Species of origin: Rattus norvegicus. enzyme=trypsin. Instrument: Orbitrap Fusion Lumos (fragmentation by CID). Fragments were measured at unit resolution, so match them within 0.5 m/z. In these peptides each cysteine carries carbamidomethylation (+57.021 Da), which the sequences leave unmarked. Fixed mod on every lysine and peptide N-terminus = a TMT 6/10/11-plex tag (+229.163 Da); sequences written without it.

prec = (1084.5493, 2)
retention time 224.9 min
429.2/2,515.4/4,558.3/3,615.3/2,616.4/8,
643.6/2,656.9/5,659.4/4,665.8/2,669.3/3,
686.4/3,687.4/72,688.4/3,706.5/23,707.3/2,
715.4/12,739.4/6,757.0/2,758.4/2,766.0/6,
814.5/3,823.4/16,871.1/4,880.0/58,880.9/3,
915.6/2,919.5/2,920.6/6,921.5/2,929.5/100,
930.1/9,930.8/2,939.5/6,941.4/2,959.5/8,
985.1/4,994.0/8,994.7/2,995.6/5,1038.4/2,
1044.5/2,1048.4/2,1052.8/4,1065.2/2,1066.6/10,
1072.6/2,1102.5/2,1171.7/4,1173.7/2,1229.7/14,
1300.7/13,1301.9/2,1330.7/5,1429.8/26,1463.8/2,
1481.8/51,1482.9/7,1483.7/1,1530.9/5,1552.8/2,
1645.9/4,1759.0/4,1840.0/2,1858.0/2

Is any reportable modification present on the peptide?
No, nothing to report.

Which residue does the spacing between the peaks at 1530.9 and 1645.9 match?
With a residue mass of 115.0, aspartate (D) matches the gap of 115.0.

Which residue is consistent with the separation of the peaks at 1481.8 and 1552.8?
Observed 71.0, residue mass 71.0, matched to alanine (A).

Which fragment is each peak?
- y6, 739.4
- y8 +TV, 939.5
- y13, 1481.8
- y14 +A, 1552.8
- b3 +VGE, 515.4
- b4 +T, 616.4
- b5 +A, 687.4
- b8 +PPN, 995.6
- b9 +A, 1066.6
- b10 +Y, 1229.7
- b11 +T, 1330.7
- b12 +V, 1429.8
- b13 +T, 1530.9
- b14 +D, 1645.9
- b15 +L, 1759.0
- b16 +V, 1858.0
- b5-18, 669.3
- a5, 659.4
- b5 iso1, 688.4
- y13 iso1, 1482.9

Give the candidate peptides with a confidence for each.
VGETAPPNAYTVTDLVEY
ID confidence: 0.99
Runners-up: none found